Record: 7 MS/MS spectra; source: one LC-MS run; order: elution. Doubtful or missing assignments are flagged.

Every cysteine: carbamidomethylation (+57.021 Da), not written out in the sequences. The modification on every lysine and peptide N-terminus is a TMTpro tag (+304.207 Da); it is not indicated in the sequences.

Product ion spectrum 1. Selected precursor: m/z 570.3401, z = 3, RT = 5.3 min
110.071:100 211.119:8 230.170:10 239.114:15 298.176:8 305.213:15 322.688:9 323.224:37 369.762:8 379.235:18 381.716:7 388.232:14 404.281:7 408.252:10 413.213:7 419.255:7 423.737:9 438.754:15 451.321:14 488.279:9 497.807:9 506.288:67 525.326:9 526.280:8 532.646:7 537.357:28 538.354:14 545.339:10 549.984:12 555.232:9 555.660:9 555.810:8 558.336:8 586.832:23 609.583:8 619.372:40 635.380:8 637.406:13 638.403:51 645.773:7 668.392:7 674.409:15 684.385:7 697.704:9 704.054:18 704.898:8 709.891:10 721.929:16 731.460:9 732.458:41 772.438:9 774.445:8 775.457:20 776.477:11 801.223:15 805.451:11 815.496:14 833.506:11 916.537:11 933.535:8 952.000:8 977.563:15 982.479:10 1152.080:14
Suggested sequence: no peptide assigned

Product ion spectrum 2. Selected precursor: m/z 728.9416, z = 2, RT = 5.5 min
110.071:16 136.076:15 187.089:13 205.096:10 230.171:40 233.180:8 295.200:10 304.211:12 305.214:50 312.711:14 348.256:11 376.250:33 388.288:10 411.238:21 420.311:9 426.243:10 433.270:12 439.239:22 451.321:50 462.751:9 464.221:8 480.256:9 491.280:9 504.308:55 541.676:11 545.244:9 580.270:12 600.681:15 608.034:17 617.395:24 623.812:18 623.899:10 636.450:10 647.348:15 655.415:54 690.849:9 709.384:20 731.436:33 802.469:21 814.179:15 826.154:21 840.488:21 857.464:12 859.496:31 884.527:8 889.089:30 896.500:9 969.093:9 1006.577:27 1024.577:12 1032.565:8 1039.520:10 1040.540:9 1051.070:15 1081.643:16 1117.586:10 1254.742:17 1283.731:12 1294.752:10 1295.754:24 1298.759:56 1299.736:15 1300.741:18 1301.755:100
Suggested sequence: unidentified

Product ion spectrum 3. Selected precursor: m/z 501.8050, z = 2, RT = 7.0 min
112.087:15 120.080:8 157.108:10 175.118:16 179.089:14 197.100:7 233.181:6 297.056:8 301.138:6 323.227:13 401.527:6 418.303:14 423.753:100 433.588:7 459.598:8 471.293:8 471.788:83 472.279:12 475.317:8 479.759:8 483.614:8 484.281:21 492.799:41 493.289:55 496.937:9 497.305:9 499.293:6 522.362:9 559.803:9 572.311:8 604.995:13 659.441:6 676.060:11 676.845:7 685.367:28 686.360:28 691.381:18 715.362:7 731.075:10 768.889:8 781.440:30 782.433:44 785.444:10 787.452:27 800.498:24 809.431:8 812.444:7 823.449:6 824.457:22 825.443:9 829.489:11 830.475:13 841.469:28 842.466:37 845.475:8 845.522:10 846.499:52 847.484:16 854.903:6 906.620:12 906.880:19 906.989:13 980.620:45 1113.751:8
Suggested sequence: no peptide assigned

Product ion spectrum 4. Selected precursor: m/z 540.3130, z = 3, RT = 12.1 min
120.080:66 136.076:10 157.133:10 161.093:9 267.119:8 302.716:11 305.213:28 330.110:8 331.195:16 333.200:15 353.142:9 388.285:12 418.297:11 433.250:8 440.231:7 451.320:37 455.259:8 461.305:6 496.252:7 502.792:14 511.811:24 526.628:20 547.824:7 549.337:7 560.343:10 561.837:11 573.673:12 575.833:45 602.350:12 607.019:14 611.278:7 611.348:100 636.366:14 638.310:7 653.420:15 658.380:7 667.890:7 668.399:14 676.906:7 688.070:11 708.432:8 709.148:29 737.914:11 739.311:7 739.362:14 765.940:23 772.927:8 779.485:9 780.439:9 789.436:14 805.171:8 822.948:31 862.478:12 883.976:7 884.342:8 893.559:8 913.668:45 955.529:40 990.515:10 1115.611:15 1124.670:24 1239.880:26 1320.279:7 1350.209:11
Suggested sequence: unknown

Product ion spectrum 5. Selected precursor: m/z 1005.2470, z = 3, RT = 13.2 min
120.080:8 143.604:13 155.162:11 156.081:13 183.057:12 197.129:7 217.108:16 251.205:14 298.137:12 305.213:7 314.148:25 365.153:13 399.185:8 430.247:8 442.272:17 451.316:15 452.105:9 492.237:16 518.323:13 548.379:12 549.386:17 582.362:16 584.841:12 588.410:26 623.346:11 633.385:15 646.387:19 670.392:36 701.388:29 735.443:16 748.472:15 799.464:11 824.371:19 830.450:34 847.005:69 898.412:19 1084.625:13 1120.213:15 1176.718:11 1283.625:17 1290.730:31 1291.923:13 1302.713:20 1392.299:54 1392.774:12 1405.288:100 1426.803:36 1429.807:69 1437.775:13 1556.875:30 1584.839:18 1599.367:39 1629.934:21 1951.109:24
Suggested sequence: unassigned

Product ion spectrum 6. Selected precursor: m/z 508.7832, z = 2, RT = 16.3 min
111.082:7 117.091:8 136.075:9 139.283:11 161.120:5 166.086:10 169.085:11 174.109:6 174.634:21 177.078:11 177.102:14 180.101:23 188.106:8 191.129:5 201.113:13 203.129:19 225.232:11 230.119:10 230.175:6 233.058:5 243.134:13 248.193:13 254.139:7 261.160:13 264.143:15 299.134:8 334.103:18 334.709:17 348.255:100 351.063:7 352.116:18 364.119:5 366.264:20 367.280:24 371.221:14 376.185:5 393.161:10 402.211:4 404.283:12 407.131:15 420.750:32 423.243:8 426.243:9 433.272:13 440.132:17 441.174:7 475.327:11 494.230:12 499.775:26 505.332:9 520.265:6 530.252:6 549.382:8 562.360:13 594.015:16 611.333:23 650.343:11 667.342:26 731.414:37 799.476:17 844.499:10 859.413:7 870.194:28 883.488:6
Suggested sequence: no confident match

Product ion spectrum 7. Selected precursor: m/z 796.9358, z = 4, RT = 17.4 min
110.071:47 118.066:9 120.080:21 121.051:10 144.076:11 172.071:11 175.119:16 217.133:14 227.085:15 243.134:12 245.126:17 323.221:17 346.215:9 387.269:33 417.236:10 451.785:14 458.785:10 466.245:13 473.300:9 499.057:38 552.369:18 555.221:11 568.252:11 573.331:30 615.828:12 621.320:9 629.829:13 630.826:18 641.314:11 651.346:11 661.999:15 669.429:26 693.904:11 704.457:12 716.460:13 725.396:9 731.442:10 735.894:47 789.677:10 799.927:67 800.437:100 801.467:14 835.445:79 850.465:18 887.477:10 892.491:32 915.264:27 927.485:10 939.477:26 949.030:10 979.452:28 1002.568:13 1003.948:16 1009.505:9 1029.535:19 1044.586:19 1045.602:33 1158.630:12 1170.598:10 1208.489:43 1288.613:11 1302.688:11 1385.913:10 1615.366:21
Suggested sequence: SRPSTYYELLGVHPGASTEEVKR 40%
Peaks accounted for:
175.119	y1
892.491	y14^2
949.030	y15^2
417.236	b5^2
110.071	imm. H

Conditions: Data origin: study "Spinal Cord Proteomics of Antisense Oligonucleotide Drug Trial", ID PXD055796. Sample species: Homo sapiens. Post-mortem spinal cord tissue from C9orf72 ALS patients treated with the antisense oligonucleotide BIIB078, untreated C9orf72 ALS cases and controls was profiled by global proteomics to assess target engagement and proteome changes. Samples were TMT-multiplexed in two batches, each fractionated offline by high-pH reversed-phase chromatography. Sample conditions: run type: fraction series; material: spinal cord tissue; extract: high-pH reversed-phase peptide fraction; fraction: 24. Peptides were produced with trypsin as the protease. For these measurements the instrument was Orbitrap Astral and fragmentation was done by HCD.